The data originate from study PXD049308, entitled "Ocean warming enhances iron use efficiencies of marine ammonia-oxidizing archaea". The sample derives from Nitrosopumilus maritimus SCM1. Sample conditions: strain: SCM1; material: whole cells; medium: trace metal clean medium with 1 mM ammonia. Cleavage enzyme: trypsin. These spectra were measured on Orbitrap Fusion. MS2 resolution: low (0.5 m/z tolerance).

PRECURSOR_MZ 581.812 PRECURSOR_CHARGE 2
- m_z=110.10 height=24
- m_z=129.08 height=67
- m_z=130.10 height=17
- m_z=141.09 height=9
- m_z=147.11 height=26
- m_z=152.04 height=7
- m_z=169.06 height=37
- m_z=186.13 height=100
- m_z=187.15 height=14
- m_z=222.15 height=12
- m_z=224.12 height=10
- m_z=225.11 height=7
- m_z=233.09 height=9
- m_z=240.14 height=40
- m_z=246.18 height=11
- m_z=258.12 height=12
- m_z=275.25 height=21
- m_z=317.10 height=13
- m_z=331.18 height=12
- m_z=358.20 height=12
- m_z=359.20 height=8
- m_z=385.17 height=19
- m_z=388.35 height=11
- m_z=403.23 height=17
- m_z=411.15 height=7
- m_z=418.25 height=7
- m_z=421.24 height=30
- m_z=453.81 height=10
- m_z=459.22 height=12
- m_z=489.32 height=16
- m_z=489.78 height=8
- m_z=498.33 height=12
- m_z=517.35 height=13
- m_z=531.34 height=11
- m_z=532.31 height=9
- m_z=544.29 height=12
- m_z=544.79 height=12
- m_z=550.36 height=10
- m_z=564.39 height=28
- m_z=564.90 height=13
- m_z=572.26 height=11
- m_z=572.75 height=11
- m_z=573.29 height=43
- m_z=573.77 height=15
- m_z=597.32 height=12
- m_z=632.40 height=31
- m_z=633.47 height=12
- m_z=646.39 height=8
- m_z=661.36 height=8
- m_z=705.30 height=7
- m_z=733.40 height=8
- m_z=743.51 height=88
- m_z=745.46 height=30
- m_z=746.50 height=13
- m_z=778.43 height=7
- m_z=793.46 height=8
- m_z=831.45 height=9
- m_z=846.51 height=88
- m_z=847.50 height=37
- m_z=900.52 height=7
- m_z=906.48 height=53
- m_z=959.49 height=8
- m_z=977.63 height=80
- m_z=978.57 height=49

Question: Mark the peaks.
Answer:
147.11: y1 +K
275.25: y2 +K
388.35: y3 +I
517.35: y4 +E
632.40: y5 +D
745.46: y6 +I
846.51: y7 +T
977.63: y8 +M
489.32: y8^2+
186.13: b2 +GQ
317.10: b3 +M
418.25: b4 +T
531.34: b5 +I
646.39: b6 +D
129.08: y1-H2O
959.49: y8-H2O
169.06: b2-NH3
573.29: prec-H2O^2+
633.47: y5 M+1
746.50: y6 M+1
847.50: y7 M+1
978.57: y8 M+1

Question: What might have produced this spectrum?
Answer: {"GQMTIDEIKK": "firm"}

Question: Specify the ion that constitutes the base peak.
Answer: At m/z 186.13: b2, corresponding to the first 2 residues (GQ), charge 1+.

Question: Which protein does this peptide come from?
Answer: 1,4-dihydroxy-6-naphtoate synthase (mqnD, A9A4F3), residues 88 to 97.

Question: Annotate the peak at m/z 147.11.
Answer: m/z 147.11 = y1; the last residue (K), charge 1+.